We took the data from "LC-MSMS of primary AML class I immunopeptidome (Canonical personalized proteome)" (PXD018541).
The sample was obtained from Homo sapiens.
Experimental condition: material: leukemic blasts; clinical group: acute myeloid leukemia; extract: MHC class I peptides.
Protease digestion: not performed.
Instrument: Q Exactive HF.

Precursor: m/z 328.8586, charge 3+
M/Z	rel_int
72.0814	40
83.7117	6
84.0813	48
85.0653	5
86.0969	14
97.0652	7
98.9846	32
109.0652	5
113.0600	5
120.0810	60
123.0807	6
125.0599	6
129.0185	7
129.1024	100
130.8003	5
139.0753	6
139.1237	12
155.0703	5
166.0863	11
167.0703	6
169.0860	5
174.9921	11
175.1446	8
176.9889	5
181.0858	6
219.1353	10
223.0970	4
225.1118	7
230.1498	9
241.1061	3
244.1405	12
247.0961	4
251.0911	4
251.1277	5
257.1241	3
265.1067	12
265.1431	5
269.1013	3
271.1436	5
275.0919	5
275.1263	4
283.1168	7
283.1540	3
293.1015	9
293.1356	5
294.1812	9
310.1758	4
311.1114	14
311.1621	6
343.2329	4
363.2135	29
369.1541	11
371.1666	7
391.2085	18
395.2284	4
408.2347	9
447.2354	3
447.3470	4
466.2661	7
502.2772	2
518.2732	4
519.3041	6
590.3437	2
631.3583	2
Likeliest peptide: RSFKATKF, probability 0.99
Elemental formula: C46H73N13O11
Calculated monoisotopic mass: 983.5553 Da
Error: -1.3 ppm
Intensity explained: 31%
Bond coverage: 6 of 7
Protein match: Pre-mRNA-processing-splicing factor 8 (PRPF8, Q6P2Q9)
Protein positions: 474-481
Residues the ladder does not order: R1-S2
Matched peaks:
m/z 120.0810: imm F
m/z 84.0813: imm K-NH3
m/z 363.2135: a3+
m/z 391.2085: b3+
m/z 244.1405: b2+
m/z 166.0863: y1+
m/z 294.1812: y2+
m/z 466.2661: y4+
m/z 519.3041: b4+
m/z 395.2284: y3+
m/z 502.2772: b4-NH3+
m/z 590.3437: b5+